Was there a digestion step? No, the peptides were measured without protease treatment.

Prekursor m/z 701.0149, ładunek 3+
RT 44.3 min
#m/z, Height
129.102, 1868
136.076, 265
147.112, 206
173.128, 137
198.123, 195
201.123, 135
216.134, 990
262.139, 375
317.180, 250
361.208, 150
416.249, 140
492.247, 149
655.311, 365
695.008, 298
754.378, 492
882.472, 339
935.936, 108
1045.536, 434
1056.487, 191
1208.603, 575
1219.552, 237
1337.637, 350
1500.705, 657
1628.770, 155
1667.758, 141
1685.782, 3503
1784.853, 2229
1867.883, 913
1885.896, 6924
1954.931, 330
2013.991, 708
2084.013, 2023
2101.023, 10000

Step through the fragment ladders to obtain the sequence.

Taking the precursor at m/z 701.0149 with its charge of 3+, we get a neutral mass of 2100.023 Da.

y ladder, starting at 19.018 for water plus a proton, read from the C-terminus:
y1 147.112: +128.094 = K
y2 262.139: +115.027 = D
y3 361.208: +99.069 = V
y4 492.247: +131.039 = M
y5 655.311: +163.064 = Y
y6 754.378: +99.067 = V
y7 882.472: +128.094 = K
y8 1045.536: +163.064 = Y
y9 1208.603: +163.067 = Y
y10 1337.637: +129.034 = E
y11 1500.705: +163.068 = Y
y12 1628.770: +128.065 = Q
y13 1685.782: +57.012 = G
y14 1784.853: +99.071 = V
y15 1885.896: +101.043 = T
y16 2013.991: +128.095 = K
Interval from the last y ion to the full peptide (MH+): 87.04 = S

The b-ion series, read from the N-terminus, with a start of 1.007 (one proton):
b2 216.134: +215.127 = a gap consistent with K + S
b3 317.180: +101.046 = T
b4 416.249: +99.069 = V
b 1056.487: +640.238 = an unread stretch
b 1219.552: +163.065 = Y
b 1954.931: +735.379 = an unread stretch
End of the b ladder to MH+ - H2O: 128.09 = K

Result: SKTVGQYEYYKVYMVDK, 2100.024 Da (calculated).

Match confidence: 0.99
Peak annotations: 129.102: y1-H2O, 136.076: immonium Y, 147.112: y1, 173.128: TV-CO internal, 198.123: b2-H2O, 201.123: TV internal, 216.134: b2, 262.139: y2, 317.180: b3, 361.208: y3, 416.249: b4, 492.247: y4, 655.311: y5, 695.008: precursor-H2O+++, 754.378: y6, 882.472: y7, 1045.536: y8, 1056.487: b9, 1208.603: y9, 1219.552: b10, 1337.637: y10, 1500.705: y11, 1628.770: y12, 1685.782: y13, 1784.853: y14, 1867.883: y15-H2O, 1885.896: y15, 1954.931: b16, 2013.991: y16, 2101.023: precursor